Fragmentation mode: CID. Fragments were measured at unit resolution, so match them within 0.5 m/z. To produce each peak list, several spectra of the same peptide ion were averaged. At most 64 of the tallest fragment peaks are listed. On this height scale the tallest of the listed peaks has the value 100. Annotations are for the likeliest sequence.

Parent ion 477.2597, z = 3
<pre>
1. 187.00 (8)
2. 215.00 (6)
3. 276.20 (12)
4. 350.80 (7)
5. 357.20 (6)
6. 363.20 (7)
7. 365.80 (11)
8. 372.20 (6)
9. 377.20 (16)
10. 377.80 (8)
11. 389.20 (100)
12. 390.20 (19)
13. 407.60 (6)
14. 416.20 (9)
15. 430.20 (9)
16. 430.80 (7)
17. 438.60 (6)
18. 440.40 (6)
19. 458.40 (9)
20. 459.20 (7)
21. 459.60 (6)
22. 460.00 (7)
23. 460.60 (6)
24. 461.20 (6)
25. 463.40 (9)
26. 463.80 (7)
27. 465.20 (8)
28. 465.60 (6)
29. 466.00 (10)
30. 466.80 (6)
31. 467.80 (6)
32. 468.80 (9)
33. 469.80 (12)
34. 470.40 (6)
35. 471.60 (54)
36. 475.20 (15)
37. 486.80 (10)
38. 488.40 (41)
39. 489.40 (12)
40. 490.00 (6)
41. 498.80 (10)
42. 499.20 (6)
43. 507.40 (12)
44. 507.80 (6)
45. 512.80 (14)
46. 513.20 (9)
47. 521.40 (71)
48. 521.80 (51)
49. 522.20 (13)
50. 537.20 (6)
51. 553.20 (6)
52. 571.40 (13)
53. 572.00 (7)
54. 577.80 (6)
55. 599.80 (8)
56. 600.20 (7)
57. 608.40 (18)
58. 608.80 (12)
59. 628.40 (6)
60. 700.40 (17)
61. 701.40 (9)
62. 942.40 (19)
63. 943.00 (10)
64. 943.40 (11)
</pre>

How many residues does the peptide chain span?
12 residues long.

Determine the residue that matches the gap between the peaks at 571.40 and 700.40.
Difference 129.00, in line with glutamate (E) (residue mass 129.04).

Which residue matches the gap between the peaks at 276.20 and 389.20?
The gap comes to 113.00. The residue that fits is leucine or isoleucine (L/I), residue mass 113.08.

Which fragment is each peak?
276.20 y2; 389.20 y3; 488.40 y4; 365.80 y6^2; 486.80 y8^2; 608.40 y10^2; 458.40 b4; 571.40 b5; 700.40 b6; 350.80 b6^2; 942.40 b8; 521.40 b9^2; 577.80 b10^2; 628.40 b11^2; 470.40 y4-H2O; 430.20 y7^2 or a4; 390.20 y3 13C; 489.40 y4 13C; 701.40 b6 13C

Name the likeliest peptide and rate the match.
* TINEIENQVLTR: 99%

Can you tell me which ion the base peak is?
The peak at m/z 389.20 comes from y3, that is, the last 3 residues (LTR), charge 1+.

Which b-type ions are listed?
b4, b5, b6, b8, b9, b10 and b11.

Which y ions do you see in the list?
y2, y3, y4, y6, y8 and y10.